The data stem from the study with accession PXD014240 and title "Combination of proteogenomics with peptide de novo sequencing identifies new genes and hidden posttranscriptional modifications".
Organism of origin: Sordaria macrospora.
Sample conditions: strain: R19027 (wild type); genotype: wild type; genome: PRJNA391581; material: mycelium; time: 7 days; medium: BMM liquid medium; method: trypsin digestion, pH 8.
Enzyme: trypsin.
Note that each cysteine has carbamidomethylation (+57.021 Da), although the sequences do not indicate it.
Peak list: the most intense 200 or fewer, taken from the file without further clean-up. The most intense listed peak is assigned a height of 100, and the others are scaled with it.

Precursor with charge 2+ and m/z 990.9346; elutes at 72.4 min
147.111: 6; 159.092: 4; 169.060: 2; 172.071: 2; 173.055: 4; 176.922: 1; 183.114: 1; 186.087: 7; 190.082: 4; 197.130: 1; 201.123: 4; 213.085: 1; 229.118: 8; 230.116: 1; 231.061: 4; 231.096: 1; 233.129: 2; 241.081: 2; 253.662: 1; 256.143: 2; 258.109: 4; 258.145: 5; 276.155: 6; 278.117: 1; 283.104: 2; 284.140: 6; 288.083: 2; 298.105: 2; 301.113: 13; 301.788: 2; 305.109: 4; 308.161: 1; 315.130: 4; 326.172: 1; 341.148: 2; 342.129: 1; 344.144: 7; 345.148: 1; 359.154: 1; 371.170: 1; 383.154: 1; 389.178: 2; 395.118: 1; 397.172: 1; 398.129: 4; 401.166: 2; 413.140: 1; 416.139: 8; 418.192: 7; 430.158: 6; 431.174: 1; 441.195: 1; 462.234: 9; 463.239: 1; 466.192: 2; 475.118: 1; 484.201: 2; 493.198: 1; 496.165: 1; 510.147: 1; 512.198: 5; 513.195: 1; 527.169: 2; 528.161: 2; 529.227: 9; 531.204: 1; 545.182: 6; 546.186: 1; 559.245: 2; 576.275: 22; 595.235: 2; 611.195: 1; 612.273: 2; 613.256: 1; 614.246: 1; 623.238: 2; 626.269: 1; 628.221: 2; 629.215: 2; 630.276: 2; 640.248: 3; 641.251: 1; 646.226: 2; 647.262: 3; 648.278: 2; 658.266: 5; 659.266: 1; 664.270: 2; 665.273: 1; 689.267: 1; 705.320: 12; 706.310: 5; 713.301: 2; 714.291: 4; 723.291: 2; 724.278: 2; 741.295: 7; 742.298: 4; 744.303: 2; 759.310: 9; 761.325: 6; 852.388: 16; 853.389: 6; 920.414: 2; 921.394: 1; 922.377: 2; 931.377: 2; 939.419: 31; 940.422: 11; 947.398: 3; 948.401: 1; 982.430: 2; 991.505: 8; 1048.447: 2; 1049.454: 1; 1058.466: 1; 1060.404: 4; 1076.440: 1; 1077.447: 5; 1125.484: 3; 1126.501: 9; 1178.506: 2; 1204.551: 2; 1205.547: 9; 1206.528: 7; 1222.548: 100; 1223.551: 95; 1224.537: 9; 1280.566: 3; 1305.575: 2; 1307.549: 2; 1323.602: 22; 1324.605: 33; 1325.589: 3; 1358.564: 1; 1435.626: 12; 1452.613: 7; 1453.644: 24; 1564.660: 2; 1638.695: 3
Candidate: LDDGQETPWSFENWEK (high)
Monoisotopic mass: 1979.8537 Da | Precursor error: +0.5 ppm | Share of listed intensity explained: 70% | Cleavages seen: 14 of 15 | Taxon: Sordaria macrospora | Precursor neutral mass: 1979.855 Da | Residues the ladder does not order: L1-D2
What each peak is:
ion	m/z
y1	147.111
imm(W)	159.092
internal DG	173.055
internal GQ	186.087
a2	201.123
internal ET-18	213.085
b2	229.118
internal DD	231.061
internal ET	231.096
internal PW-28	256.143
internal QE	258.109
y2-18	258.145
y2	276.155
internal PW	284.140
internal DDG	288.083
internal DGQ	301.113
internal GQE	315.130
b3	344.144
b3 iso1	345.148
internal QET	359.154
internal PWS	371.170
b4-18	383.154
b4	401.166
internal DDGQ	416.139
internal DGQE	430.158
y3	462.234
y3 iso1	463.239
b5-17	512.198
b5	529.227
y4-17	559.245
y4	576.275
b6-18	640.248
b6-18 iso1	641.251
b6	658.266
b6 iso1	659.266
y5	705.320
b7-18	741.295
b7-18 iso1	742.298
b7	759.310
internal PWSFEN	761.325
y6	852.388
y6 iso1	853.389
y7	939.419
y7 iso1	940.422
parent-17^2	982.430
y8	1125.484
y9-18	1204.551
y9	1222.548
y9 iso1	1223.551
y10-18	1305.575
y10	1323.602
y10 iso1	1324.605
y11-17	1435.626